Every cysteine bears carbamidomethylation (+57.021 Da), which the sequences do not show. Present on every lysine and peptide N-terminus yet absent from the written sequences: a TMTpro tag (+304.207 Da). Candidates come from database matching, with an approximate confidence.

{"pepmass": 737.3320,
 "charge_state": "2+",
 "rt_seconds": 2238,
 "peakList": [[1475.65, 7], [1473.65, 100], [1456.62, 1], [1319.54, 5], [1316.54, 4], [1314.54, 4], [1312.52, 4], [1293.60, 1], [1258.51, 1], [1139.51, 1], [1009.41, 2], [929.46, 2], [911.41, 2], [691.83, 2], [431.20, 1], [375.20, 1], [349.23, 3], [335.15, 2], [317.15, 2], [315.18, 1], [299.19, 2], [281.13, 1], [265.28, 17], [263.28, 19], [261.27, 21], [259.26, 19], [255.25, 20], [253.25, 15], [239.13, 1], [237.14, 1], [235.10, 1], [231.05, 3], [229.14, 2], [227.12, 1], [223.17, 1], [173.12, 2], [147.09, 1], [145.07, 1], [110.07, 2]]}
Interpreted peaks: 335.15 = y2 +CR, 1009.41 = y8, 911.41 = b5, 1139.51 = b7 +VE, 1473.65 = prec
Sequence: CANTCVECR [uncertain, 55%]
Measured neutral mass: 1472.649 Da

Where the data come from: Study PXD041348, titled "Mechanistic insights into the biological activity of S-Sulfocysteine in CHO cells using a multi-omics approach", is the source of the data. The sample was sourced from Cricetulus griseus. The sample: run type: fraction series; strain: CHO-K1 GS; material: cells; extract: tryptic peptides, high pH reversed-phase fraction; fraction: fraction 1. For digestion, trypsin was used. The peptides were measured on timsTOF Pro.